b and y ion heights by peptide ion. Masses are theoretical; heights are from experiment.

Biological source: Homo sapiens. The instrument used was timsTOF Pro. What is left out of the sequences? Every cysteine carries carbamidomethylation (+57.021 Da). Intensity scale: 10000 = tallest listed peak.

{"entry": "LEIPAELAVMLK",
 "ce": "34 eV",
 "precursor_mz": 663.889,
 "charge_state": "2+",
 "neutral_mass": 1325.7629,
 "productMz": [391.237, 453.271, 561.343, 674.427, 803.470, 874.507, 971.559, 1084.643, 1213.686],
 "intensity": [3840, 6802, 7920, 6001, 4800, 5601, 10000, 2159, 5122],
 "assignment": ["y3", "b4", "y5", "y6", "y7", "y8", "y9", "y10", "y11"]}

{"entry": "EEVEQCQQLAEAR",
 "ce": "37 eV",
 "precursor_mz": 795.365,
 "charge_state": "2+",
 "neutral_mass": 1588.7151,
 "productMz": [246.156, 259.092, 375.199, 446.236, 487.203, 559.320, 615.262, 687.378, 775.293, 815.437, 975.468, 1031.410, 1103.526, 1215.531, 1331.637],
 "intensity": [10000, 3726, 4434, 2642, 4199, 2217, 4622, 3301, 1604, 2500, 4292, 4009, 2783, 3066, 1510],
 "assignment": ["y2", "b2", "y3", "y4", "b4", "y5", "b5", "y6", "b6", "y7", "y8", "b8", "y9", "b10", "y11"]}

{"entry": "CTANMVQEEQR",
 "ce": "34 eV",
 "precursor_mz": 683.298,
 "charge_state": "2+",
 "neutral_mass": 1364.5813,
 "productMz": [333.123, 447.166, 561.263, 578.206, 689.321, 788.390, 934.376, 1033.473, 1104.510],
 "intensity": [5044, 4954, 9814, 8071, 8623, 10000, 5688, 6787, 5322],
 "assignment": ["b3", "b4", "y4", "b5", "y5", "y6", "b8", "y8", "y9"]}